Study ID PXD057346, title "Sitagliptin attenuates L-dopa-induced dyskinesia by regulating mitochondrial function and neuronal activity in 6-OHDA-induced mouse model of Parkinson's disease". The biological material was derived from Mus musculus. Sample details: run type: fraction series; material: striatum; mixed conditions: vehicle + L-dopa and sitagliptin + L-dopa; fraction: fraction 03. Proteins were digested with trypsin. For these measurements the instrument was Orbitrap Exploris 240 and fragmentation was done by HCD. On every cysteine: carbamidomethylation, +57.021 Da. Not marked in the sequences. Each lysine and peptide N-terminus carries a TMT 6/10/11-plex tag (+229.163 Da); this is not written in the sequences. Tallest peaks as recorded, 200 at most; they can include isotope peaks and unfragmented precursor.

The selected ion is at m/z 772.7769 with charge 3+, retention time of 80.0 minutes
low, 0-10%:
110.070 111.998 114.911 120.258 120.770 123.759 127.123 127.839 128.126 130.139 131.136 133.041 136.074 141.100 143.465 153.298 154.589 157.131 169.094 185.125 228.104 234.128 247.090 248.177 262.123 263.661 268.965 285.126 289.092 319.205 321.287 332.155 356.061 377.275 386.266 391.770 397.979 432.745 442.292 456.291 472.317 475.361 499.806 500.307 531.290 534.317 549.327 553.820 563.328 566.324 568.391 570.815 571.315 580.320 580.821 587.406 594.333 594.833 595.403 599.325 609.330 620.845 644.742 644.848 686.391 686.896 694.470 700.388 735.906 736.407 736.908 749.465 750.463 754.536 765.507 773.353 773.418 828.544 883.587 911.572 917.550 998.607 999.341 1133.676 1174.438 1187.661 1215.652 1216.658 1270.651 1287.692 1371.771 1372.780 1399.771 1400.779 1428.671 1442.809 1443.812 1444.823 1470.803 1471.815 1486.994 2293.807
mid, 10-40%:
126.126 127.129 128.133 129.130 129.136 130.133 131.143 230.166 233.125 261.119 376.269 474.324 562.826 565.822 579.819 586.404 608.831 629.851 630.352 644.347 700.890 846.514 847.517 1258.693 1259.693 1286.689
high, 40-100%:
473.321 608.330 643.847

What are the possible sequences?
RLLVAESCGALAPYLPK
Confidence: confident, 99%

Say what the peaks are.
376.269	y1
473.321	y2
586.404	y3
749.465	y4
846.514	y5
917.550	y6
386.266	b1
391.770	b5(2+)
911.572	b6
456.291	b6(2+)
998.607	b7
499.806	b7(2+)
579.819	b8(2+)
1215.652	b9
608.330	b9(2+)
1286.689	b10
643.847	b10(2+)
1399.771	b11
700.388	b11(2+)
1470.803	b12
735.906	b12(2+)
568.391	y3-18
595.403	b3-17
694.470	b4-17
765.507	b5-17
570.815	b8-18(2+)
599.325	b9-18(2+)
1187.661	a9
1258.693	a10
1371.771	a11
1442.809	a12
141.100	AP-28 internal
157.131	AL-28 internal
169.094	AP internal
185.125	AL internal
233.125	PY-28 internal
261.119	PY internal
289.092	CGA internal
332.155	APY internal
133.041	imm C(cam)
136.074	imm Y
230.166	whole tag
126.126	reporter
127.123	reporter
127.129	reporter
128.126	reporter
128.133	reporter
129.130	reporter
129.136	reporter
130.133	reporter
130.139	reporter
131.136	reporter
131.143	reporter
234.128	PY-28 internal+i
262.123	PY internal+i
377.275	y1+i
474.324	y2+i
500.307	b7(2+)+i
571.315	b8-18(2+)+i
580.320	b8(2+)+i
580.821	b8(2+)+2i
587.406	y3+i
608.831	b9(2+)+i
609.330	b9(2+)+2i
644.347	b10(2+)+i
644.848	b10(2+)+2i
700.890	b11(2+)+i
736.407	b12(2+)+i
736.908	b12(2+)+2i
750.463	y4+i
847.517	y5+i
1216.658	b9+i
1259.693	a10+i
1287.692	b10+i
1372.780	a11+i
1400.779	b11+i
1443.812	a12+i
1444.823	a12+2i
1471.815	b12+i

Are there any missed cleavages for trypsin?
1 (after R1).

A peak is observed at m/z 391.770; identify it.
It is b5(2+) at m/z 391.770: the first 5 residues (RLLVA), charge 2+.

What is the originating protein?
RAB11-binding protein RELCH (Relch, Q148V7), residues 617 to 633.

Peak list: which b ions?
b1, b5, b6, b7, b8, b9, b10, b11 and b12.